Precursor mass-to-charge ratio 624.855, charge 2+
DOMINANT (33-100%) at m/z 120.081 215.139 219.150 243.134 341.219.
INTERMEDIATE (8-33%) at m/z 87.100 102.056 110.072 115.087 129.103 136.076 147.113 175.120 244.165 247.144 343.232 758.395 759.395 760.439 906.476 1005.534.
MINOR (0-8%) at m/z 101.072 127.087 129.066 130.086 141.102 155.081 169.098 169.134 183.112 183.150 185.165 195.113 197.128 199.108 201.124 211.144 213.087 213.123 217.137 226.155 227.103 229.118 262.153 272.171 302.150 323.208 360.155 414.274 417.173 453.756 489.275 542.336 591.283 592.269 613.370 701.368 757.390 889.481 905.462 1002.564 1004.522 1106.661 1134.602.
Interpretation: FVIEFAGAAPVK
Confidence: 95%
Close rivals: -
PTMs: none
Intensity explained: 33%
Bond coverage: 8 of 11
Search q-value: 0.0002
Source protein: Kettin homolog (ketn-1, V6CLP5)
Residues: 4565-4576
Protein's organism: Caenorhabditis elegans
Peak identities: 102.056 [immonium E]; 120.081 [immonium F]; 129.103 [y1-H2O]; 130.086 [y1-NH3]; 147.113 [y1]; 219.150 [a2]; 247.144 [b2]; 343.232 [y3]; 414.274 [y4]; 489.275 [b4]; 542.336 [y6]; 613.370 [y7]; 760.439 [y8]; 889.481 [y9]; 906.476 [b9]; 1002.564 [y10]

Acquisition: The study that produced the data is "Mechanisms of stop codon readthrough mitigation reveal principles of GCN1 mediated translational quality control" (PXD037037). Species listed for the study: Caenorhabditis elegans and Homo sapiens. Digest: trypsin. Instrument used: Q Exactive HF. Fragmentation used: HCD.